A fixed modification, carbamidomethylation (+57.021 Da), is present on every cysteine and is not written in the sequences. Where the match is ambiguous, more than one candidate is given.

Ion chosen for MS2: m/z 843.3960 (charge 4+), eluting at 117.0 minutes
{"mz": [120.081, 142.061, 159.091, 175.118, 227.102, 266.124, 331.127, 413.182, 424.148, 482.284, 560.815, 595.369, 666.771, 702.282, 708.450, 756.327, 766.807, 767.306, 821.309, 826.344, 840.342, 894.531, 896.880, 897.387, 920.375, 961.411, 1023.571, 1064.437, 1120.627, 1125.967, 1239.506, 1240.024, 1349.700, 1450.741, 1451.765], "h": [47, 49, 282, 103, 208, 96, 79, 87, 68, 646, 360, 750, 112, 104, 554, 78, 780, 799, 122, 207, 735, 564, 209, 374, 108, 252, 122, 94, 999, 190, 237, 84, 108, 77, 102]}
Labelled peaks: {"y1 +R": 175.118, "y4 +GLH": 482.284, "y5 +L": 595.369, "y6 +L": 708.450, "y7 +W": 894.531, "y8 +E": 1023.571, "y9 +P": 1120.627, "y9++": 560.815, "y12 +GGD": 1349.700, "y13 +T": 1450.741, "b2 +HQ": 266.124, "b11++": 666.771, "b12++ +A": 702.282, "b13++ +E": 766.807, "b14++ +F": 840.342, "b15++ +L": 896.880, "b20++": 1125.967, "b22+++ +PE": 826.344, "internal PE": 227.102, "internal TGGD": 331.127, "internal PEW": 413.182, "imm. F": 120.081, "imm. W": 159.091, "b13++ isotope": 767.306, "b15++ isotope": 897.387}
Candidate: HQCSYLVGSH(+15.99)M(+15.99)AEFLQTGGDPEWLLGLHR
P(correct): 40%
Other candidates: H(+15.99)QCSYLVGSHM(+15.99)AEFLQTGGDPEWLLGLHR (15%)
Neutral mass: 3369.555 Da

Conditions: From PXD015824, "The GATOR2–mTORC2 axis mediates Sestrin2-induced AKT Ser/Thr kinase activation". Source organism: Homo sapiens. Experimental condition: strain: HepG2; material: cell lysate; extract: anti-Flag pull-down; time: 24 h after adenovirus. Digestion: trypsin. Instrument: Orbitrap Fusion, HCD.